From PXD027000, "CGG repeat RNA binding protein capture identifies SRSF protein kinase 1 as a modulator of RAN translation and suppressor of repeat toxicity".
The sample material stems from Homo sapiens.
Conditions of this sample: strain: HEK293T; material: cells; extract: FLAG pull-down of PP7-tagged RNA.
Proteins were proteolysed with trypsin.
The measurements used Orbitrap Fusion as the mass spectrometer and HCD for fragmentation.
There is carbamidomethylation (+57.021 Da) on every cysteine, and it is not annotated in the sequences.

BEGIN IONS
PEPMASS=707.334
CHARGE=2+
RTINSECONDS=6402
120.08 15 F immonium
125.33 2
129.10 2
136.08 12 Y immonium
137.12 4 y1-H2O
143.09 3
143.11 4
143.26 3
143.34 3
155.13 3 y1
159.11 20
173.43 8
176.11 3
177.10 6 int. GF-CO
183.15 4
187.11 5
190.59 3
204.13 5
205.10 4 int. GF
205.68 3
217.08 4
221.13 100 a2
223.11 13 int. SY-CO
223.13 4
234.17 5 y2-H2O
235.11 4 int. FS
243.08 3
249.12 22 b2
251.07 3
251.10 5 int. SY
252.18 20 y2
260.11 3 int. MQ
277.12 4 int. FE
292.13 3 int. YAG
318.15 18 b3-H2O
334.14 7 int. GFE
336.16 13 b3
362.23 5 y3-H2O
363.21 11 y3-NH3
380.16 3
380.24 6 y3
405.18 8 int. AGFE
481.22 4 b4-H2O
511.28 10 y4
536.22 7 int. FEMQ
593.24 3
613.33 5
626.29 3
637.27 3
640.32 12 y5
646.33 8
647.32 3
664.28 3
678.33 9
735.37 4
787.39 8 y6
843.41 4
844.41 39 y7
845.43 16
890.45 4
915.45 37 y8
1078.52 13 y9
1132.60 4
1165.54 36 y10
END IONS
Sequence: TFSYAGFEMQPK[+8.0142] (99%)
Modifications: a heavy SILAC label on K12 | Molecular formula: C59[13C]6H92N12[15N]2O19S | Explained intensity: 75% | Protein: T-complex protein 1 subunit eta (CCT7, Q99832) | Residues the ladder does not order: T1-F2